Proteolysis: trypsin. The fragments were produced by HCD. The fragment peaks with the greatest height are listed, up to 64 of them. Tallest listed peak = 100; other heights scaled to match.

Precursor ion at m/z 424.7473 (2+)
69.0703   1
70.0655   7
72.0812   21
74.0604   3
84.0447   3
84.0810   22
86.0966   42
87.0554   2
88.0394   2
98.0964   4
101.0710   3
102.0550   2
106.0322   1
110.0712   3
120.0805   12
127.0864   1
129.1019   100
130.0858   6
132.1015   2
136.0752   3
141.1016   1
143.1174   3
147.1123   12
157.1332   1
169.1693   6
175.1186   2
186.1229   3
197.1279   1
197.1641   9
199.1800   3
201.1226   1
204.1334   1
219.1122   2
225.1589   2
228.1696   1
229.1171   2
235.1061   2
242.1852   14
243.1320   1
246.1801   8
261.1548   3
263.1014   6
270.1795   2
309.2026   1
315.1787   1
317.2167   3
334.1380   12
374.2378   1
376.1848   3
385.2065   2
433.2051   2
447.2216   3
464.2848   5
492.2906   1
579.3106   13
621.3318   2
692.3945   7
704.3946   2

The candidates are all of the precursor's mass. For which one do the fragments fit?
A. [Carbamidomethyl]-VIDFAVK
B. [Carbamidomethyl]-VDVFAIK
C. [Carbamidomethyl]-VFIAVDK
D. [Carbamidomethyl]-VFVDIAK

A: [Carbamidomethyl]-VIDFAVK. Matching b and y ions: 8 for A, 2 for B, 2 for C and 2 for D.

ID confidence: fairly high, 90%
Peak identities:
  129.1019 a1
  86.0966 imm L/I
  84.0810 imm K-NH3
  72.0812 imm V
  242.1852 a2
  579.3106 y5
  120.0805 imm F
  147.1123 y1
  334.1380 DFA internal
  246.1801 y2
  692.3945 y6
  263.1014 DF internal
  130.0858 y1-NH3
  464.2848 y4
  376.1848 IDF internal
  317.2167 y3
  447.2216 IDFA internal
  235.1061 DF-CO internal
  385.2065 b3
  433.2051 DFAV internal
  219.1122 FA internal
  88.0394 imm D
  229.1171 ID internal
  270.1795 b2
  201.1226 ID-CO internal
  228.1696 y2-H2O